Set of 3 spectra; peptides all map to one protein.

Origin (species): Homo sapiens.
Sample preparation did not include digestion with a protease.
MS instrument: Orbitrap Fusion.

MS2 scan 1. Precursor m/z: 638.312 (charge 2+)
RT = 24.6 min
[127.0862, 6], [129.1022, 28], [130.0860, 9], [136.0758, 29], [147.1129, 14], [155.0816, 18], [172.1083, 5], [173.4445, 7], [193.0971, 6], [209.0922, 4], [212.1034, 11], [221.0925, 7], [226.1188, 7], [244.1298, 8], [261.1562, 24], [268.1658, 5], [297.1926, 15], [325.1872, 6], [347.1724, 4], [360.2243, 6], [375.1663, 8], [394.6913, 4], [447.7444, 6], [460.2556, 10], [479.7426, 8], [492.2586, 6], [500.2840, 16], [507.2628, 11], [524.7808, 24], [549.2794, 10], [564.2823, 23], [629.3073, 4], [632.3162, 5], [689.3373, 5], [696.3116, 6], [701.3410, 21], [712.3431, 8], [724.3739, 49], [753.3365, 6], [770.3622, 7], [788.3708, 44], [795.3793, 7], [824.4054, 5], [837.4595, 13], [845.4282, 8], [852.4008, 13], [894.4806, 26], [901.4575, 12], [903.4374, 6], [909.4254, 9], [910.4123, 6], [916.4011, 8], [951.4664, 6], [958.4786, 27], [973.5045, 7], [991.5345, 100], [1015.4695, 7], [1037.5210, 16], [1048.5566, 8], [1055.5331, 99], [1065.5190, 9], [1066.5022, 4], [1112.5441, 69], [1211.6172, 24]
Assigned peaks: {"147.1129": "y1 +K", "261.1562": "y2 +N", "360.2243": "y3 +V", "507.2628": "y4 +M(ox)", "564.2823": "y5 +G", "701.3410": "y6 +H", "788.3708": "y7 +S", "394.6913": "y7++", "901.4575": "y8 +L", "958.4786": "y9 +G", "479.7426": "y9++", "1055.5331": "y10 +P", "1112.5441": "y11 +G", "221.0925": "b2 +YG", "375.1663": "b4 +PG", "712.3431": "b7 +LSH", "916.4011": "b9 +GM(ox)", "1015.4695": "b10 +V", "129.1022": "y1-H2O", "130.0860": "y1-NH3", "244.1298": "y2-NH3", "500.2840": "y5-CH4SO", "724.3739": "y7-CH4SO", "770.3622": "y7-H2O", "837.4595": "y8-CH4SO", "894.4806": "y9-CH4SO", "447.7444": "y9-CH4SO++", "991.5345": "y10-CH4SO", "1037.5210": "y10-H2O", "1048.5566": "y11-CH4SO", "852.4008": "b9-CH4SO", "951.4664": "b10-CH4SO", "1065.5190": "b11-CH4SO", "193.0971": "a2", "347.1724": "a4", "629.3073": "precursor-H2O++", "127.0862": "internal GP-CO", "155.0816": "internal GP", "212.1034": "internal GPG", "268.1658": "internal PGL", "325.1872": "internal GPGL", "492.2586": "internal PGLSH", "549.2794": "internal PGLSHG", "136.0758": "immonium Y"}
Best candidate: YGPGLSHGM(ox)VNK
Certainty: 99%

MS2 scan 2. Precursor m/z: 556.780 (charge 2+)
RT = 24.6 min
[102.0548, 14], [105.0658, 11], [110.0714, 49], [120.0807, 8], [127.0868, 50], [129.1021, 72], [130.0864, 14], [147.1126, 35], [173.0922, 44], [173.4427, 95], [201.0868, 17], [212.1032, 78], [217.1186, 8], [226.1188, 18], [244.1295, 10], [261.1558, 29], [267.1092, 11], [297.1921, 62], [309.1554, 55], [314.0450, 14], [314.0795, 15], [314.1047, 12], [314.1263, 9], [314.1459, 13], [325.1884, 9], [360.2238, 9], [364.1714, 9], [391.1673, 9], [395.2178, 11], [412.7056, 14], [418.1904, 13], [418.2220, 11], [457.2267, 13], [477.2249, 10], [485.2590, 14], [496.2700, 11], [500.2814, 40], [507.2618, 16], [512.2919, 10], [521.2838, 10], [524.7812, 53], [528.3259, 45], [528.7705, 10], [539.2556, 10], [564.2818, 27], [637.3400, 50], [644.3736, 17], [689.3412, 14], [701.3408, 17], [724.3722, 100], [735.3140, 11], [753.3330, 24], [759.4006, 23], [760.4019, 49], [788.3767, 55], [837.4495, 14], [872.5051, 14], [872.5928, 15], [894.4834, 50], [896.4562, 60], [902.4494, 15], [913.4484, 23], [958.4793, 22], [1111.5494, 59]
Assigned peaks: {"147.1126": "y1 +K", "261.1558": "y2 +N", "360.2238": "y3 +V", "507.2618": "y4 +M(ox)", "564.2818": "y5 +G", "701.3408": "y6 +H", "788.3767": "y7 +S", "958.4793": "y9 +GL", "212.1032": "b3 +GPG", "325.1884": "b4 +L", "753.3330": "b8", "129.1021": "y1-H2O", "130.0864": "y1-NH3", "244.1295": "y2-NH3", "500.2814": "y5-CH4SO", "637.3400": "y6-CH4SO", "724.3722": "y7-CH4SO", "894.4834": "y9-CH4SO", "689.3412": "b8-CH4SO", "735.3140": "b8-H2O", "902.4494": "b10-CH4SO", "127.0868": "a2", "297.1921": "a4", "524.7812": "precursor-CH4SO++", "110.0714": "immonium H"}
Best candidate: GPGLSHGM(ox)VNK
Certainty: 99%

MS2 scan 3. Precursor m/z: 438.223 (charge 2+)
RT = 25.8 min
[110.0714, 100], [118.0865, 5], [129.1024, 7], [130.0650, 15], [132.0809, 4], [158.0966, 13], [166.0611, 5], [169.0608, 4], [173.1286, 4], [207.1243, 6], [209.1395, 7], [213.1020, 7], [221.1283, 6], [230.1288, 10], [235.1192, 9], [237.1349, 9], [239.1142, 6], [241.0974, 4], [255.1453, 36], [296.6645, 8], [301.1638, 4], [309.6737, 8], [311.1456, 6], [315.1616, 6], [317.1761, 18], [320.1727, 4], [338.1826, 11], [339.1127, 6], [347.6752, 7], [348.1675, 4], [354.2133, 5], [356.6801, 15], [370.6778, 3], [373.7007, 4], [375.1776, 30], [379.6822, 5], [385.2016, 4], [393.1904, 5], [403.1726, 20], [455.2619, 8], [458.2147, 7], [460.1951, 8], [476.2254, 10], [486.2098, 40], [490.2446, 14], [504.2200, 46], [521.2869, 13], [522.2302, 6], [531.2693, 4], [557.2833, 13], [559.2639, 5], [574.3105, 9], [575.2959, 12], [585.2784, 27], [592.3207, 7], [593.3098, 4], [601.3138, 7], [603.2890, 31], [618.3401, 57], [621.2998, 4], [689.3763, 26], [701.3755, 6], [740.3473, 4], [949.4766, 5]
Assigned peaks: {"118.0865": "y1 +V", "255.1453": "y2 +H", "354.2133": "y3 +V", "455.2619": "y4 +T", "592.3207": "y5 +H", "296.6645": "y5++", "689.3763": "y6 +P", "373.7007": "y7++ +G", "522.2302": "b5", "621.2998": "b6 +V", "379.6822": "b7++ +H", "237.1349": "y2-H2O", "574.3105": "y5-H2O", "169.0608": "b2-H2O", "403.1726": "b4-H2O", "504.2200": "b5-H2O", "603.2890": "b6-H2O", "740.3473": "b7-H2O", "370.6778": "b7-H2O++", "207.1243": "internal PH-CO", "235.1192": "internal PH", "239.1142": "internal HT", "320.1727": "internal HTV-H2O", "338.1826": "internal HTV", "393.1904": "internal GPHT", "110.0714": "immonium H"}
Best candidate: EGPHTVHV
Certainty: 99%

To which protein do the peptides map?
Filamin-C (FLNC, Q14315).